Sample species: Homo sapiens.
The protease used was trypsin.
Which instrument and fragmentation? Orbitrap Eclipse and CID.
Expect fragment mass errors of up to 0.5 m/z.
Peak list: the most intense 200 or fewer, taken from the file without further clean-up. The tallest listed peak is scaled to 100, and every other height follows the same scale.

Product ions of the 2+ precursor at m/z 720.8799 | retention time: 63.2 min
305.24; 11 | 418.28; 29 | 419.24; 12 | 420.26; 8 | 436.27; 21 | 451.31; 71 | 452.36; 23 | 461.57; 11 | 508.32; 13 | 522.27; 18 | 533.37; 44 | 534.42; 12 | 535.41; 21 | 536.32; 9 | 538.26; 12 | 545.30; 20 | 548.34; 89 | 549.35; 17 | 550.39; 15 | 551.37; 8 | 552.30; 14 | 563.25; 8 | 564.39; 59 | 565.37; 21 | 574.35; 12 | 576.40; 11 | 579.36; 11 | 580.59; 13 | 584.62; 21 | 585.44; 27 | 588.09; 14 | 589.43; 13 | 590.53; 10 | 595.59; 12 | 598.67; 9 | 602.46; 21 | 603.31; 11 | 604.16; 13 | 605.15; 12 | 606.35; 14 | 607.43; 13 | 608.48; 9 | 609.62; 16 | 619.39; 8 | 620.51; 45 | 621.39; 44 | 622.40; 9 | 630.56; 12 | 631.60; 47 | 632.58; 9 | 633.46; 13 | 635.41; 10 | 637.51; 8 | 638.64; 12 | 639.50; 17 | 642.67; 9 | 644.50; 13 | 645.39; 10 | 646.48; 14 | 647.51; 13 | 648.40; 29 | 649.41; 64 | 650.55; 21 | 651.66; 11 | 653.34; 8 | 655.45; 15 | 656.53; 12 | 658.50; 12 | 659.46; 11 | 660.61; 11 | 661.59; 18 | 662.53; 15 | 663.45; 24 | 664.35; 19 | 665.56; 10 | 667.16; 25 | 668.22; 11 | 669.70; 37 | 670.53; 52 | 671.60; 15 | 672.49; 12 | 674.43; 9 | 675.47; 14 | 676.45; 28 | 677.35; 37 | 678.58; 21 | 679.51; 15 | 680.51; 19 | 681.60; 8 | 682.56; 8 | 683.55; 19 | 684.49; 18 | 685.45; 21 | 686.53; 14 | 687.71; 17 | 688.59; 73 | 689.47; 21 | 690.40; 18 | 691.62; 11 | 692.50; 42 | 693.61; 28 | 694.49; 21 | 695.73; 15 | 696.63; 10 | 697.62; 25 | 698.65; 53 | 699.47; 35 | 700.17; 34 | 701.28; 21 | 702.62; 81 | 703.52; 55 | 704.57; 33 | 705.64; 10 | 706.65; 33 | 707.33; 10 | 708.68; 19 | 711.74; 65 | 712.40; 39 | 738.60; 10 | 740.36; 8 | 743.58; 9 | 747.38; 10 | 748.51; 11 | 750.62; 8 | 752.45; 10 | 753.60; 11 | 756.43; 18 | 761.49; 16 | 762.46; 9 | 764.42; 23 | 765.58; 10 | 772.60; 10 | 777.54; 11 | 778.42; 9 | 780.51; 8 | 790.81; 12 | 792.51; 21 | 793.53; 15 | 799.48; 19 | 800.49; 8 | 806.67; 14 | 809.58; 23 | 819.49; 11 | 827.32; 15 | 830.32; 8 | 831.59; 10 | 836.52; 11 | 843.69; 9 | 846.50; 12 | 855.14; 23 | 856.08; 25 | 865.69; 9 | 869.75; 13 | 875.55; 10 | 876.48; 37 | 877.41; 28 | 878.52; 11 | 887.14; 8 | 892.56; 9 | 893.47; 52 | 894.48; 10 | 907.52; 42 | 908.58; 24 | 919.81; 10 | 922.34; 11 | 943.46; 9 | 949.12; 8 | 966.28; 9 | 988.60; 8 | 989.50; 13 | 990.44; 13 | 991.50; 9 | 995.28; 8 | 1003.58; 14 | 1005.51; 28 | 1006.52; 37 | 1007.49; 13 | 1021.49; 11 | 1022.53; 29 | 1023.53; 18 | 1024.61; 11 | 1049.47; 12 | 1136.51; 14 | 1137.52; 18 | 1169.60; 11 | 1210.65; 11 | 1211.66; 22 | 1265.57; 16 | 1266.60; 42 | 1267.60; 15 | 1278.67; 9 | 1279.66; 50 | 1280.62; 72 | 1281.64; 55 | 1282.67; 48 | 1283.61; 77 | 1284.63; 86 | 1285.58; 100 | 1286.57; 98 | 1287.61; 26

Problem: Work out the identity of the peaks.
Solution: 548.34: y4, 1005.51: y8, 436.27: b1, 564.39: b2, 893.47: b5, 1006.52: b6, 1266.60: b8, 649.41: a3, 677.35: y5 or b3, 764.42: y6 or b4, 711.74: p-H2O++, 549.35: y4 13C, 565.37: b2 13C, 894.48: b5 13C, 1007.49: b6 13C, 1267.60: b8 13C

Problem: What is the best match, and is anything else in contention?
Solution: (+304.21)-MQLSEIMER
How sure: firm

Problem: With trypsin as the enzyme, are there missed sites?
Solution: None were missed.